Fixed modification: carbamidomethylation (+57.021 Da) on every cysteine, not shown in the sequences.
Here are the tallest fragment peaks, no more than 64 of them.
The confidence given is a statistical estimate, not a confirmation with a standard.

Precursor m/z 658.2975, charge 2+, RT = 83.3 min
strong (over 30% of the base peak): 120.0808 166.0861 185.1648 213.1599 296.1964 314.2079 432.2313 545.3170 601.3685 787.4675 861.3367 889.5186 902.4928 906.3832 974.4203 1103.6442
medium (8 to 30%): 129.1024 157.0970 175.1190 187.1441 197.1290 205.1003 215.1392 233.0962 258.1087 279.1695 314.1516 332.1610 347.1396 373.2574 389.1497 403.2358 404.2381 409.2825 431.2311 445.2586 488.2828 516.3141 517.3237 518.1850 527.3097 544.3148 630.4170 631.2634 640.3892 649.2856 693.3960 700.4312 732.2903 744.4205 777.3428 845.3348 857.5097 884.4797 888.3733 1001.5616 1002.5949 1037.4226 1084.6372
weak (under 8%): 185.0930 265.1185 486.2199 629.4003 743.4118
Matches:
- EYQDIQEMIF, probability 85%
Mods: none | Elemental formula: C59H86N12O20S | Theoretical neutral mass: 1314.5802 Da | Error: +0.2 ppm | Explained intensity: 15% | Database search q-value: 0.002 | Precursor neutral mass: 1314.580 Da | Order taken from the database: E1-I5
Marked peaks: y1 166.0861; y2 279.1695; b5 649.2856; b6 777.3428; b7 906.3832; b8 1037.4226; b4-H2O 518.1850; b7-H2O 888.3733; a2 265.1185; immonium F 120.0808

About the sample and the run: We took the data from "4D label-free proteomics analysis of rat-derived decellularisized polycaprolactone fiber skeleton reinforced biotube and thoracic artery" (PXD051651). Sampled organism(s): Rattus norvegicus. Experimental condition: material: decellularized polycaprolactone fiber reinforced biotube. Protease for the digest: trypsin. Mass spectrometer: Orbitrap Fusion. Fragmentation method: HCD.